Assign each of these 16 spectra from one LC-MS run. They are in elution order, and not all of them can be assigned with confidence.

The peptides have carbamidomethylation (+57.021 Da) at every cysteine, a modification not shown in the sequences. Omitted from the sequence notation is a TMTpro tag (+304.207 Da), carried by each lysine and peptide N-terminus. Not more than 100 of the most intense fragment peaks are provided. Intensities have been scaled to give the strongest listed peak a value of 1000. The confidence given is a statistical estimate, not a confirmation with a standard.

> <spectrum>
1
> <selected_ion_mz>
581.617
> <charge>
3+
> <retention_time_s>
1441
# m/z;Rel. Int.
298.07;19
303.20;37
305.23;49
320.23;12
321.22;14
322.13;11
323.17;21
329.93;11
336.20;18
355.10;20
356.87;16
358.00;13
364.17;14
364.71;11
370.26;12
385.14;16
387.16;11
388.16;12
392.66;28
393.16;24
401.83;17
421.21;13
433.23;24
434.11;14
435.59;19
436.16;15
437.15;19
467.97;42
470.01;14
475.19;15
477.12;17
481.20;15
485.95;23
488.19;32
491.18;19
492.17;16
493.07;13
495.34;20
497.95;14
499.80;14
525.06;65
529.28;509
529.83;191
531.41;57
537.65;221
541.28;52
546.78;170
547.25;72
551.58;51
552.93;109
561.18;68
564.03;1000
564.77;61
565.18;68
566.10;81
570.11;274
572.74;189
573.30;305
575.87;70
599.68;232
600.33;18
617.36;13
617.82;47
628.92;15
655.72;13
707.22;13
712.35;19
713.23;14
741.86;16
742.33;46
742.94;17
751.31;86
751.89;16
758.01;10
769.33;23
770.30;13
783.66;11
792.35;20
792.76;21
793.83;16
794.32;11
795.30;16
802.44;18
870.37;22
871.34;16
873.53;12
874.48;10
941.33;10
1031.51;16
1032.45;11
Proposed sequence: QAGPSGATGHSTGSHS
Conf.: 90%
Modifications: only the fixed ones; Explained intensity: 8%; Measured neutral mass: 1741.829 Da
Interpreted peaks: b15(3+) 546.78; b14(2+) or y8-H2O 751.31; b3 561.18; y5 488.19; b1 433.23; y8 769.33; y9 870.37; y8 iso1 770.30

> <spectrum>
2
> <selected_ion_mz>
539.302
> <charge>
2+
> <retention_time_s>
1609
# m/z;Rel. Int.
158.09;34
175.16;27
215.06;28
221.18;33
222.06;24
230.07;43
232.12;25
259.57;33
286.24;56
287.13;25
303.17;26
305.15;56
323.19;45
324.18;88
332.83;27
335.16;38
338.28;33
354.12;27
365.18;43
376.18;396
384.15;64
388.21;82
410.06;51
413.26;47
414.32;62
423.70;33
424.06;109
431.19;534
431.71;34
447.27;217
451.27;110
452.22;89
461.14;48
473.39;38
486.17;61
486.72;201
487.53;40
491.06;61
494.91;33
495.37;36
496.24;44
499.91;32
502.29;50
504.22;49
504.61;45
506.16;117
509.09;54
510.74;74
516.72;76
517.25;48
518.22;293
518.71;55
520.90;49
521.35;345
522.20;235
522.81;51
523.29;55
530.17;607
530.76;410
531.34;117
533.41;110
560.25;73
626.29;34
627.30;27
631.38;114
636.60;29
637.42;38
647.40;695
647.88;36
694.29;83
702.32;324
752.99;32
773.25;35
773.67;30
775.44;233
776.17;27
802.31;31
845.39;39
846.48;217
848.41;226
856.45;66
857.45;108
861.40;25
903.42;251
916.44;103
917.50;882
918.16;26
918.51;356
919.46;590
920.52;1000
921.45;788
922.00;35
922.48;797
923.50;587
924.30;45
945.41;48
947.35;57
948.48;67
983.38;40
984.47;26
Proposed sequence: AAAEQAGR
Conf.: 99%
Modifications: only the fixed ones; Explained intensity: 29%; Measured neutral mass: 1076.589 Da
Interpreted peaks: b4 647.40; p-H2O(2+) 530.17; y4 431.19; b1 376.18; y7 702.32; b3 518.22; b7 903.42; b5 775.44; b2 447.27; b6 846.48; y6 631.38; y5 560.25; y1-NH3 158.09; y2-NH3 215.06; y1 175.16; y3 303.17; y2 232.12

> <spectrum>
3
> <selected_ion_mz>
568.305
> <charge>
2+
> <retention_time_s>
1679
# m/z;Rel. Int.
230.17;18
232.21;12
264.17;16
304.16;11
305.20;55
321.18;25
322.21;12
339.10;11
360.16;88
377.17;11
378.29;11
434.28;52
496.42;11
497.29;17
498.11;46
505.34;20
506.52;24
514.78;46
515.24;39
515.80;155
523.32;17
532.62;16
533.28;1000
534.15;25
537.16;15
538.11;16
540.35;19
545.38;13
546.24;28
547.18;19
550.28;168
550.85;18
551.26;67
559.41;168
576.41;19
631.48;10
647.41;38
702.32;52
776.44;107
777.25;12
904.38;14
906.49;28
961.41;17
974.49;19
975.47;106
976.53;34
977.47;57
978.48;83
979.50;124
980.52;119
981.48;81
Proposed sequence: EAAAEQGR
Conf.: 90%
Modifications: only the fixed ones; Explained intensity: 16%; Measured neutral mass: 1134.595 Da
Interpreted peaks: p-H2O(2+) 559.41; b5 776.44; y3 360.16; y7 702.32; b1 434.28; b4 647.41; b5 iso1 777.25

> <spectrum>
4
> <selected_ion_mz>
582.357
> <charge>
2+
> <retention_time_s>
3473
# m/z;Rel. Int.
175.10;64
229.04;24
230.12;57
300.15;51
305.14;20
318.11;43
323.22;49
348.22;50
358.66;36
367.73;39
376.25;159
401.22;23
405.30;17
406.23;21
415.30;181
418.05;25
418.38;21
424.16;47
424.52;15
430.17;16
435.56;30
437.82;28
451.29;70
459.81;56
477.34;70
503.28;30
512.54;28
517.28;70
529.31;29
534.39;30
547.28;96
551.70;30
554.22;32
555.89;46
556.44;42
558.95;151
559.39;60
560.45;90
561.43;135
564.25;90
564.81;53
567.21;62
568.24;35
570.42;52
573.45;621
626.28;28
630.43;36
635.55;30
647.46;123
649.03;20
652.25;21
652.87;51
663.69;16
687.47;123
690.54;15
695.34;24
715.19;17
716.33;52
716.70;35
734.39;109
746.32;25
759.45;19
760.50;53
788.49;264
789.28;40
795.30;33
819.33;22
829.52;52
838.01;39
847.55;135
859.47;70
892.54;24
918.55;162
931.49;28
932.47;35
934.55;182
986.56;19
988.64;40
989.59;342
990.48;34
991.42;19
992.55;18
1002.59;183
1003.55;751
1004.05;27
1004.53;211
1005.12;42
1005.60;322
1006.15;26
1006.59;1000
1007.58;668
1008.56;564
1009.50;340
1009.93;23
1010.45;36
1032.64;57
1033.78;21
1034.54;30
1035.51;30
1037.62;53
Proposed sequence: ATGLSLAAR
Conf.: 99%
Modifications: only the fixed ones; Explained intensity: 26%; Measured neutral mass: 1162.699 Da
Interpreted peaks: p-H2O(2+) 573.45; b8 989.59; y8 788.49; b7 918.55; b1 376.25; b6 847.55; b4 647.46; y7 687.47; b5 734.39; b2 477.34; y5 517.28; y1 175.10; b6-H2O 829.52; y3-NH3 300.15; a1 348.22; y6 630.43; b8 iso1 990.48; b3 534.39

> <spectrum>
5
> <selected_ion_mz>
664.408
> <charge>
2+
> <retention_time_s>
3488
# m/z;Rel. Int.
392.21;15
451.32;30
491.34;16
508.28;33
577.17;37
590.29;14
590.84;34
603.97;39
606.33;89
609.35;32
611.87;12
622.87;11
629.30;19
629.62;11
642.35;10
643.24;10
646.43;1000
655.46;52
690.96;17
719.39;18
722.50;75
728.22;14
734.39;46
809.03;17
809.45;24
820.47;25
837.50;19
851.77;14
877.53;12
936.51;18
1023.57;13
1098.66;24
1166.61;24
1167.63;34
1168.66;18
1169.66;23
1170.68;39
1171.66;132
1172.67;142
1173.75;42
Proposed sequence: SVDLTGK
Conf.: 90%
Modifications: only the fixed ones; Explained intensity: 15%; Measured neutral mass: 1326.801 Da
Interpreted peaks: b3 606.33; y4 722.50; p-H2O(2+) 655.46; y2 508.28; y3 609.35; y1 451.32; b4 719.39

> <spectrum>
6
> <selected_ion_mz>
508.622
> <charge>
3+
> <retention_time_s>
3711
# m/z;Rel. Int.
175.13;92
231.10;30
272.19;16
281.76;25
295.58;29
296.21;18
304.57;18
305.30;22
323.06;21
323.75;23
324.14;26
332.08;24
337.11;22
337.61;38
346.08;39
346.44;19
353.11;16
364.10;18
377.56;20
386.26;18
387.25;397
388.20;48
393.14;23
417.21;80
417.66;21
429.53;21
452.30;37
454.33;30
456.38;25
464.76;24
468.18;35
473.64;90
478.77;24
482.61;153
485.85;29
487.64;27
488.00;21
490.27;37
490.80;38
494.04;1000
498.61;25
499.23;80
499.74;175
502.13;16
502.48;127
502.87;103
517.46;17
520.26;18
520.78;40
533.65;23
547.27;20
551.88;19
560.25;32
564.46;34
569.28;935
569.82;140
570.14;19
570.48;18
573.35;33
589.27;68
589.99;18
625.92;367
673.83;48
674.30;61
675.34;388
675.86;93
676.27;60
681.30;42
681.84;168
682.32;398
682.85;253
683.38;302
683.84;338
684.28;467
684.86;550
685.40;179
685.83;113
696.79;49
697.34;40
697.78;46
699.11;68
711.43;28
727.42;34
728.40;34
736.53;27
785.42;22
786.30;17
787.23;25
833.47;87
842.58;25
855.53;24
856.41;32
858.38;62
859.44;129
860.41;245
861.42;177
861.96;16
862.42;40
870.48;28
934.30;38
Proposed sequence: RETPFSDIVR
Conf.: 99%
Modifications: only the fixed ones; Explained intensity: 26%; Measured neutral mass: 1522.844 Da
Interpreted peaks: b7(2+) 569.28; y3 387.25; b9(2+) 675.34; b8(2+) 625.92; y4 502.48; y1 175.13; y7 833.47; y5 589.27; y3 iso1 388.20; y6 736.53

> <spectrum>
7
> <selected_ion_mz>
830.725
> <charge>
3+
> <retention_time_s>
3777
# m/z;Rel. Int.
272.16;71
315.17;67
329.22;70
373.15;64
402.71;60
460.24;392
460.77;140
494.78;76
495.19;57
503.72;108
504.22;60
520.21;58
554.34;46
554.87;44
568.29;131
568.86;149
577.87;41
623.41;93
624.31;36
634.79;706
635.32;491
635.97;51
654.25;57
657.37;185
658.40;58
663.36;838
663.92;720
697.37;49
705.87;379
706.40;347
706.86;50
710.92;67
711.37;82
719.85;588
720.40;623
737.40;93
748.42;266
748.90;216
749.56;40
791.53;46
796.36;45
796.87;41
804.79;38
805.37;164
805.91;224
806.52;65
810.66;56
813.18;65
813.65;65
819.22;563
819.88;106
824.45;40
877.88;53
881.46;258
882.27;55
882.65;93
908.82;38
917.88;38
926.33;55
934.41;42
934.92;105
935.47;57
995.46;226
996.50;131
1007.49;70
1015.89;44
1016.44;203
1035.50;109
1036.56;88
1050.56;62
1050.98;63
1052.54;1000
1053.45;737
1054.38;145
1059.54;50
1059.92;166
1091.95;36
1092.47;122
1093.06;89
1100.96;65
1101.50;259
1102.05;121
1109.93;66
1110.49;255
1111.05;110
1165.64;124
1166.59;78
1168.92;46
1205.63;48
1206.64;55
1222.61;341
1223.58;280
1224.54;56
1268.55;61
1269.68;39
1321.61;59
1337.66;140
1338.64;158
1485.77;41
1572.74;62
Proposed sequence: NTHFDSFDGIGNGSNYSTPR
Conf.: 99%
Modifications: only the fixed ones; Explained intensity: 54%; Measured neutral mass: 2489.153 Da
Interpreted peaks: y10 1052.54; b9(2+) 663.36; y10 iso1 1053.45; b8(2+) 634.79; b10(2+) 719.85; y4 460.24; y12 1222.61; y12 iso1 1223.58; b11(2+) 748.42; b18-NH3(2+) or b18-H2O(2+) 1101.50; y8 881.46; b18(2+) 1110.49; y9 995.46; b16(2+) 1016.44; b3 657.37; b17(2+) 1059.92; b12(2+) 805.37; y13 1337.66; y9 iso1 996.50; y11 1165.64; y10-NH3 1035.50; b6(2+) 503.72; b15(2+) 934.92; y5 623.41; y6 737.40; y11 iso1 1166.59; y2 272.16; b3(2+) 329.22; y3 373.15; b8 1268.55; b4(2+) 402.71; b3 iso1 658.40; b2 520.21; y8 iso1 882.27; y7 824.45; b8 iso1 1269.68; y5 iso1 624.31

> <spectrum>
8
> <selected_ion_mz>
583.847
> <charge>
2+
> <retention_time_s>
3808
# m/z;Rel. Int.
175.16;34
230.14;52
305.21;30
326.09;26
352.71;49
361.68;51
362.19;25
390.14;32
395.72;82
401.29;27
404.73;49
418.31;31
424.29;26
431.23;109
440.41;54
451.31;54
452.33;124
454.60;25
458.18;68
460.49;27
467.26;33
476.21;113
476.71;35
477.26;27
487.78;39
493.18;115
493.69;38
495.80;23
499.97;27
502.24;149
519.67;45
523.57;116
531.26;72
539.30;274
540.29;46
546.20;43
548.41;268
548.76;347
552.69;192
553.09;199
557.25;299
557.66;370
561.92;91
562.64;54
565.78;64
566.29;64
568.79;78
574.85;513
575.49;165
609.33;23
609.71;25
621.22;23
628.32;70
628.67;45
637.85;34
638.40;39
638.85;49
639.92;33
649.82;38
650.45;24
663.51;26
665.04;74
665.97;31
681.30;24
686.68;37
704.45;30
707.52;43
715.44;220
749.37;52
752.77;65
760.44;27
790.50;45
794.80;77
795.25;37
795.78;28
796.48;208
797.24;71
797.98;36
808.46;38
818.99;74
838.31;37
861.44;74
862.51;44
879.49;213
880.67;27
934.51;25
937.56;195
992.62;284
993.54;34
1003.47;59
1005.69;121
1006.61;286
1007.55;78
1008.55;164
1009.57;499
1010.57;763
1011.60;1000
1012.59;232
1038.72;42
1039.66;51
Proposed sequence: FSPATAIR
Conf.: 99%
Modifications: only the fixed ones; Explained intensity: 20%; Measured neutral mass: 1165.679 Da
Interpreted peaks: p-H2O(2+) 574.85; b7 992.62; b2 539.30; y7 715.44; b6 879.49; b1 452.33; b6-H2O 861.44; y5 531.26; y6 628.32; b2 iso1 540.29; b5-H2O 790.50; b6-H2O iso1 862.51; b4 707.52; b5 808.46; b7 iso1 993.54; y1 175.16; b6 iso1 880.67; a1 424.29

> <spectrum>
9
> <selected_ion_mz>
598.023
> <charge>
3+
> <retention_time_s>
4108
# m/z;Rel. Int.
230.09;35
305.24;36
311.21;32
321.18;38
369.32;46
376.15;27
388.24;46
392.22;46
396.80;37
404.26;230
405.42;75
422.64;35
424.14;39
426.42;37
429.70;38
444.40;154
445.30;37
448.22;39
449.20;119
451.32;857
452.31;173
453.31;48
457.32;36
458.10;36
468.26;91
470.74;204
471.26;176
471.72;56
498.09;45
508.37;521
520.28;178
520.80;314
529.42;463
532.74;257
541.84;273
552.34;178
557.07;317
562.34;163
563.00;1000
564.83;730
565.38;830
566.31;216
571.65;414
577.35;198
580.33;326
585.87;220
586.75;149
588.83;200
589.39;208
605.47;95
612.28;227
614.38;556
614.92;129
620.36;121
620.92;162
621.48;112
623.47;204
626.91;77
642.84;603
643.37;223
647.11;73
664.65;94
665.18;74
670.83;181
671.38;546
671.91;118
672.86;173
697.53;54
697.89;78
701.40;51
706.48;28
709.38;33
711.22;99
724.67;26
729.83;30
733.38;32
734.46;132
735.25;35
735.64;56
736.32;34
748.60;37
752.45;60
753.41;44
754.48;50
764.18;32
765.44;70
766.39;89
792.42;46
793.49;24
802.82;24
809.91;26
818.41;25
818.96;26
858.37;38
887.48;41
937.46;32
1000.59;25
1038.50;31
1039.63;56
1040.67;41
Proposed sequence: GSGPGGAVLGAVGGK
Conf.: 99%
Modifications: only the fixed ones; Explained intensity: 42%; Measured neutral mass: 1791.047 Da
Interpreted peaks: y1 451.32; y3 565.38; b11(2+) 564.83; b13(2+) 642.84; b12(2+) 614.38; b14(2+) 671.38; y2 508.37; b10(2+) 529.42; y3 iso1 566.31; b10-H2O(2+) 520.28; y1 iso1 452.31; y13(2+) 672.86; b8(2+) 444.40; b2 449.20; b12-H2O(2+) 605.47; y6 792.42; b8 887.48; b9 1000.59; y6 iso1 793.49

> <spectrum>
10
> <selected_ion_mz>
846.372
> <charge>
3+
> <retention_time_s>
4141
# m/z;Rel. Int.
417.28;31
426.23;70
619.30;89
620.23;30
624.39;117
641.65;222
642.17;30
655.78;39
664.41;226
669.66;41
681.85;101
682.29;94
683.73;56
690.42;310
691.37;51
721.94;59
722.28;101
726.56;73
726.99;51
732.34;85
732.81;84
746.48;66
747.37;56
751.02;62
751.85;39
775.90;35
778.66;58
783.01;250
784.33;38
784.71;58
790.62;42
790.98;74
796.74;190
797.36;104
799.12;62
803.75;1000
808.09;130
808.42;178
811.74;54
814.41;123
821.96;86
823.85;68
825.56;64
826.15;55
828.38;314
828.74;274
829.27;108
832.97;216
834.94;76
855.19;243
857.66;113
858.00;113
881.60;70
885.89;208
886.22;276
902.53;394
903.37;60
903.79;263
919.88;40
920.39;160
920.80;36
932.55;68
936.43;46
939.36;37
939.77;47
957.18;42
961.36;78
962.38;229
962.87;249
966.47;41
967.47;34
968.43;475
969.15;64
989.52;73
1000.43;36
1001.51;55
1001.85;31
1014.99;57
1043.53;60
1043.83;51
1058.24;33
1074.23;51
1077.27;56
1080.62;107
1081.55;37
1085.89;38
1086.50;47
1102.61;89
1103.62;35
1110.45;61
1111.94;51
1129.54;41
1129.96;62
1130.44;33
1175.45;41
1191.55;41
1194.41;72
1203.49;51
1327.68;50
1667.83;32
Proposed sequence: QGFTIDNPNATGSCACGDSFN
Conf.: 60%
Other candidates: other - 40%
Measured neutral mass: 2536.094 Da
Interpreted peaks: b15(2+) 920.39; b7 1080.62; b10(2+) 681.85; b3-H2O 619.30; b11(2+) 732.34; y10 1074.23; b6 966.47; b19(2+) 1129.54; y11 1175.45; b7 iso1 1081.55; b3-H2O iso1 620.23

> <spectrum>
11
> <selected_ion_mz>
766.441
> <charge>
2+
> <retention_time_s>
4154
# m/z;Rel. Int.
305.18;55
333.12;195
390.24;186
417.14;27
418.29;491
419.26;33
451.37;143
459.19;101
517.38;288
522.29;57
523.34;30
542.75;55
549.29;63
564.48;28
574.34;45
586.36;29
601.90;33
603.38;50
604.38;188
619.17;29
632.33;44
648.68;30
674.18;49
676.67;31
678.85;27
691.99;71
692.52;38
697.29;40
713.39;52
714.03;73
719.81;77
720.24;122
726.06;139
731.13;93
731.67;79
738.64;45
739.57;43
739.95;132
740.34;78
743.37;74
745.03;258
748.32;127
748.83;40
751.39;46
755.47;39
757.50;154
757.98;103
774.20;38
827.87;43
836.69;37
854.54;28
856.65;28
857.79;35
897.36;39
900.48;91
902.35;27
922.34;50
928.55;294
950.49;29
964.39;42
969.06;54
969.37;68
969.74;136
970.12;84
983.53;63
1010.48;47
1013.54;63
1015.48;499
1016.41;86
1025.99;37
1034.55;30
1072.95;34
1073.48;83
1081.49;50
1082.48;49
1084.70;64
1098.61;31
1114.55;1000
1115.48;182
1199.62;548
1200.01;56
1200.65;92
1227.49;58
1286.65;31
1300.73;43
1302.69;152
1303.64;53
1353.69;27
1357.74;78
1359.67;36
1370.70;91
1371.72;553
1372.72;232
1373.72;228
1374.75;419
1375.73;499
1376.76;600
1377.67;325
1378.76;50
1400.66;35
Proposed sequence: IVSPAQLADSAR
Conf.: 99%
Modifications: only the fixed ones; Explained intensity: 39%; Measured neutral mass: 1530.867 Da
Interpreted peaks: y11 1114.55; b9 1199.62; y10 1015.48; b1 418.29; y9 928.55; b2 517.38; y3 333.12; b3 604.38; a1 390.24; y11 iso1 1115.48; p-H2O(2+) 757.50; b6 900.48; y10 iso1 1016.41; b11 1357.74; y7-NH3 743.37; b8 1084.70; b7 1013.54; y6 632.33; b1 iso1 419.26; b10 1286.65; b3-H2O 586.36

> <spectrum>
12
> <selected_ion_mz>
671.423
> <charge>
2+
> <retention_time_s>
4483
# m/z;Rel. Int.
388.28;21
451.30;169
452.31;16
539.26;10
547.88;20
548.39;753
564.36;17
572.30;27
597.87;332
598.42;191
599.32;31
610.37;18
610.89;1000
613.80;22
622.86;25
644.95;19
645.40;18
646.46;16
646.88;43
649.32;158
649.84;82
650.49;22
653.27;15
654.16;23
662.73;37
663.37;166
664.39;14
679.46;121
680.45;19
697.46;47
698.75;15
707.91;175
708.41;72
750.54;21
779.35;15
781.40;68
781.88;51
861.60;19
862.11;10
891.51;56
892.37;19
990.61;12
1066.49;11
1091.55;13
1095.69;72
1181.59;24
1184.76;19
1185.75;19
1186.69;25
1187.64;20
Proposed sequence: AVPVYGK
Conf.: 40%
Other candidates: FSPAALK - 15%; other - 45%
The evidence is split between these peptides.
Measured neutral mass: 1340.831 Da
Interpreted peaks under the best match: y1 451.30; p-NH3(2+) 663.37; b6 891.51; b3 572.30; b6 iso1 892.37; y1 iso1 452.31

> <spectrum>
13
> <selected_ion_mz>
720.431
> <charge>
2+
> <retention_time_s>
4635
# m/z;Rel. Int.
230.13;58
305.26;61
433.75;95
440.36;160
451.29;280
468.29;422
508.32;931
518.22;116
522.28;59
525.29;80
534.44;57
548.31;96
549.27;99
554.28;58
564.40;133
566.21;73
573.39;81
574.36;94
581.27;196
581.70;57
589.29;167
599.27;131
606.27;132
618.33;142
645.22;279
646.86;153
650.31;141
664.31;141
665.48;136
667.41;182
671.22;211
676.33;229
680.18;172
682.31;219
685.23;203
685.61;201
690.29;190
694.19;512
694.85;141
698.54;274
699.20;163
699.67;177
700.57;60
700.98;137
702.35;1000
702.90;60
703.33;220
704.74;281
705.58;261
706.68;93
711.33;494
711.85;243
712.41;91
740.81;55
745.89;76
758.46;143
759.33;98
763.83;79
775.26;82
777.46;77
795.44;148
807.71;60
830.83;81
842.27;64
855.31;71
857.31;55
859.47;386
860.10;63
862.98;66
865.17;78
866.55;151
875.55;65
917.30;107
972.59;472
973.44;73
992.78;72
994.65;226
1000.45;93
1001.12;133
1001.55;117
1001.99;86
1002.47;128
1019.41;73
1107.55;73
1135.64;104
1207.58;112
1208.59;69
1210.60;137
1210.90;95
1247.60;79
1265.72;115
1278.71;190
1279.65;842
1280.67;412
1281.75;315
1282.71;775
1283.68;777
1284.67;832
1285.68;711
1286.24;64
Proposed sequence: YLTIAQLSAR
Conf.: 99%
Modifications: only the fixed ones; Explained intensity: 20%; Measured neutral mass: 1438.847 Da
Interpreted peaks: p-H2O(2+) 711.33; y9 972.59; b1 468.29; y8 859.47; y6 645.22; b6 994.65; b3 682.31; b2 581.27; a1 440.36; b5 866.55; b4 795.44; y7 758.46; b3-H2O 664.31; b9 1265.72; y5 574.36; b9-H2O 1247.60; b4-H2O 777.46; y9 iso1 973.44; b7 1107.55

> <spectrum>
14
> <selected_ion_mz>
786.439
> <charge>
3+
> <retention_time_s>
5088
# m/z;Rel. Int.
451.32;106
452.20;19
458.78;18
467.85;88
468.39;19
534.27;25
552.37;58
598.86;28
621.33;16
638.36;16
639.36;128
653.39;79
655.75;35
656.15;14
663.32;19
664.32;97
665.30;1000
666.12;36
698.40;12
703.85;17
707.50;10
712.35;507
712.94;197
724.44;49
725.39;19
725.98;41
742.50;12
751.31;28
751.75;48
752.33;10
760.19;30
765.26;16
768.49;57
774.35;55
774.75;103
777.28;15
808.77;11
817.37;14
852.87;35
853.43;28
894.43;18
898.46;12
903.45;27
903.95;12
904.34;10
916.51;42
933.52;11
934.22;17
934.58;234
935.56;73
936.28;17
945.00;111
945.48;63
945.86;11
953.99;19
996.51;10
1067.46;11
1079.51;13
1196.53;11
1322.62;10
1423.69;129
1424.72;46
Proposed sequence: AIAFCEAENLPIATTK
Conf.: 99%
Modifications: only the fixed ones; Explained intensity: 42%; Measured neutral mass: 2356.295 Da
Interpreted peaks: b10(2+) 712.35; y6 934.58; b10 1423.69; b15-H2O(2+) 945.00; y1 451.32; y6(2+) 467.85; y3 653.39; y6 iso1 935.56; y2 552.37; y4 724.44; b10 iso1 1424.72; y6-H2O 916.51; b13(2+) 852.87; b9(2+) 655.75; b8(2+) 598.86; b14(2+) 903.45; y4 iso1 725.39; y1 iso1 452.20

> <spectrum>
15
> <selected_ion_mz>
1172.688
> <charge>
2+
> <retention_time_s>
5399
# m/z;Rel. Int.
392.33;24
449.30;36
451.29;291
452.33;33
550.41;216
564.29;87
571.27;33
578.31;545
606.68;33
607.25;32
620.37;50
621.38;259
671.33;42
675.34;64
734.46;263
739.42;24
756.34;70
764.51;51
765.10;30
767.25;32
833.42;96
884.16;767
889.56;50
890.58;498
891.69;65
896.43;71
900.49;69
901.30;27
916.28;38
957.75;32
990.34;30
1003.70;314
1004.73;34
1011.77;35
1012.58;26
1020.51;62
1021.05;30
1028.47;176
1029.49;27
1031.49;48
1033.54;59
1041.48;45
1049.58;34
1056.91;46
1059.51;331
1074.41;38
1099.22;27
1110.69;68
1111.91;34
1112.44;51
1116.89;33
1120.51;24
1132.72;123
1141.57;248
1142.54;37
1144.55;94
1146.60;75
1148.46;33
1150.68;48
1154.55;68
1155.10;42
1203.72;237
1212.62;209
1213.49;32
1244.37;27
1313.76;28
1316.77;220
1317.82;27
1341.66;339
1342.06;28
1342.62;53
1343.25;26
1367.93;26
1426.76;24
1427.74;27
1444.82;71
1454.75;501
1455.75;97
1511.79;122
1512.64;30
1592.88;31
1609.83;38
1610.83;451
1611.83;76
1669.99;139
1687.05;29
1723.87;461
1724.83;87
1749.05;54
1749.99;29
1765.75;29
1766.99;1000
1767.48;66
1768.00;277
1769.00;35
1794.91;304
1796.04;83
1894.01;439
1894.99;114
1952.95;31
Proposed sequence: SGEPPQQLAELGVLAVK
Conf.: 99%
Modifications: only the fixed ones; Explained intensity: 77%; Measured neutral mass: 2343.361 Da
Interpreted peaks: y14 1766.99; y14(2+) 884.16; b3 578.31; b11 1454.75; y6 890.58; b14 1723.87; b13 1610.83; b16 1894.01; b10 1341.66; y7 1003.70; b15 1794.91; y1 451.29; y4 734.46; y3 621.38; b8 1141.57; y9 1203.72; y10 1316.77; y2 550.41; b9 1212.62; b7 1028.47; y13 1669.99; y8 1132.72; b12 1511.79; b16 iso1 1894.99; b11 iso1 1455.75; y5 833.42; b14 iso1 1724.83; b15 iso1 1796.04; b13 iso1 1611.83; y11 1444.82; b6 900.49; y6 iso1 891.69; b4 675.34; y14-H2O 1749.05; b8 iso1 1142.54; b2 449.30; y7 iso1 1004.73; y1 iso1 452.33; b9 iso1 1213.49; b13-H2O 1592.88; b12 iso1 1512.64; b6 iso1 901.30; y10 iso1 1317.82; b7 iso1 1029.49; b1 392.33

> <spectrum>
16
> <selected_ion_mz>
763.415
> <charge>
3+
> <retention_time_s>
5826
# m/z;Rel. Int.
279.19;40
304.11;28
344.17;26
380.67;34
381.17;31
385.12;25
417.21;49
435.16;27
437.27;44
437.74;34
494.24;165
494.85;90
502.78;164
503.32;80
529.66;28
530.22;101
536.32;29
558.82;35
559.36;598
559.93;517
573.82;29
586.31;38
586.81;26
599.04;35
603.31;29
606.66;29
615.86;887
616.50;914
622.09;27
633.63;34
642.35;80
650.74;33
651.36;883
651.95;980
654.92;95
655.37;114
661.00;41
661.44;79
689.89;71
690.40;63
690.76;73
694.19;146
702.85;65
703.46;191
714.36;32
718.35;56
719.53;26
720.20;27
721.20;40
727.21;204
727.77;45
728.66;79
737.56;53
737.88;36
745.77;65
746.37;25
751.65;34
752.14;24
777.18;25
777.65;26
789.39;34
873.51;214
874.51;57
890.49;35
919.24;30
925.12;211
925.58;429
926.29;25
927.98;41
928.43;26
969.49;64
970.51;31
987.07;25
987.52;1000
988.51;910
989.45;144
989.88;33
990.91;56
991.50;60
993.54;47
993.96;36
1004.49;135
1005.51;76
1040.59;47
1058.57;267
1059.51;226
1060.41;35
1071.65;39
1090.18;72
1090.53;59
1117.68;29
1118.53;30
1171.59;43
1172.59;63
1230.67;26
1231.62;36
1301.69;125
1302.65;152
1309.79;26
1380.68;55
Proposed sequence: DGALVDEILAPTADSVLER
Conf.: 99%
Modifications: only the fixed ones; Explained intensity: 41%; Measured neutral mass: 2287.223 Da
Interpreted peaks: y9 987.52; b9(2+) 615.86; b10(2+) 651.36; b8(2+) 559.36; y10 1058.57; y10 iso1 1059.51; y8-NH3 873.51; y9(2+) 494.24; b7(2+) 502.78; b7 1004.49; b10 1301.69; b3-H2O or y10(2+) 530.22; b4 661.44; b7 iso1 1005.51; y8-NH3 iso1 874.51; y6 718.35; y3 417.21; y11 1171.59; y8 890.49; y7 789.39; b8 1117.68; y5 603.31; y2 304.11; b9 1230.67; y6 iso1 719.53

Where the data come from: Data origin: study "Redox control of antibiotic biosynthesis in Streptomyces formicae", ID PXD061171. The sample derives from Streptomyces formicae. Enzyme used for proteolysis: trypsin. Setup: Orbitrap Eclipse, CID. Expect fragment mass errors of up to 0.5 m/z.